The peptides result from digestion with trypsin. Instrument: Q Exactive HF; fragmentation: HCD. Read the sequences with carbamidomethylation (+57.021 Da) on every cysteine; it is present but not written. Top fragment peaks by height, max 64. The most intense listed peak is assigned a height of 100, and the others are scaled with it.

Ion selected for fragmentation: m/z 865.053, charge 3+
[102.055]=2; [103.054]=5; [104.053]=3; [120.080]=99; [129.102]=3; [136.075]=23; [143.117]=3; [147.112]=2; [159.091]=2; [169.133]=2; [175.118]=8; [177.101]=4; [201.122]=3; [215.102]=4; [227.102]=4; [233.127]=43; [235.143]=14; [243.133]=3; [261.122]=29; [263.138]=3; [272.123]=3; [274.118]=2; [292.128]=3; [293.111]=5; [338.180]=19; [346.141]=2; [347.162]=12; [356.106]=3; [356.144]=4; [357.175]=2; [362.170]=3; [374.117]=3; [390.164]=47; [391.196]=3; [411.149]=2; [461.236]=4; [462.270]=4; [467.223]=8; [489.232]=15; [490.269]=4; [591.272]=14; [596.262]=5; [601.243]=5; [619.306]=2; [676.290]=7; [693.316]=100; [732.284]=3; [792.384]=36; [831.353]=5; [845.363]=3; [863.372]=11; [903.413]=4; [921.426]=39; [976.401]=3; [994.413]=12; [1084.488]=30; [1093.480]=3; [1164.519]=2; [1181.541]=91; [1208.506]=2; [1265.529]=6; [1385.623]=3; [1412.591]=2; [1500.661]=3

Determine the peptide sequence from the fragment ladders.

The precursor has m/z 865.053 and charge 3+, which gives a neutral mass of 2592.137 Da.

y ions read from the C-terminal end; the starting point is water plus a proton (19.018):
y1 175.118: +156.100 = R
y2 338.180: +163.062 = Y
y3 467.223: +129.043 = E
y4 596.262: +129.039 = E
y5 693.316: +97.054 = P
y6 792.384: +99.068 = V
y7 921.426: +129.042 = E
y8 1084.488: +163.062 = Y
y9 1181.541: +97.053 = P
y11 1385.623: +204.082 = a mass that would fit F + G
y12 1500.661: +115.038 = D
From the end of the y ladder to the whole peptide (MH+): 1092.48 = an unassigned stretch

From a start of one proton (1.007), the b ions read from the N-terminal end:
b2 263.138: +262.131 = a mass that would fit V + Y
b ion 619.306: +356.168 = an unassigned stretch
b ion 863.372: +244.066 = a mass that would fit D + E
b ion 994.413: +131.041 = M
b ion 1093.480: +99.067 = V
b ion 1208.506: +115.026 = D
b ion 1265.529: +57.023 = G
b ion 1412.591: +147.062 = F

These steps get as far as {262.131}{356.168}{244.066}MVDGFPYEVPEEYR, leaving the gaps open.

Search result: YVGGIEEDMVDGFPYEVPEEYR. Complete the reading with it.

The gap of 262.131 is YV, calculated 262.132.
The gap of 356.168 is GGIE, calculated 356.170.
The gap of 244.066 is ED, calculated 244.070.
The peptide's calculated mass is 2592.137 Da.

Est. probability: 0.99
Peaks accounted for:
ion	m/z
E immonium	102.06
M immonium	104.05
F immonium	120.08
Y immonium	136.08
y(1)	175.12
int. VD	215.10
int. PE	227.10
int. PY-28	233.13
a(2)	235.14
int. IE	243.13
int. PY	261.12
b(2)	263.14
int. VDG	272.12
int. YE	293.11
y(2)	338.18
int. DMV	346.14
y(5)^2	347.16
int. EED-18	356.11
int. PEE	356.14
int. GGIE	357.18
int. EED	374.12
int. PYE	390.16
y(3)	467.22
int. PYEV	489.23
y(9)^2	591.27
y(4)	596.26
b(6)	619.31
y(5)-17	676.29
y(5)	693.32
y(6)	792.38
b(8)-18	845.36
b(8)	863.37
y(7)-18	903.41
y(7)	921.43
b(9)-18	976.40
b(9)	994.41
y(8)	1084.49
b(10)	1093.48
y(9)-17	1164.52
y(9)	1181.54
b(11)	1208.51
b(12)	1265.53
y(11)	1385.62
b(13)	1412.59
y(12)	1500.66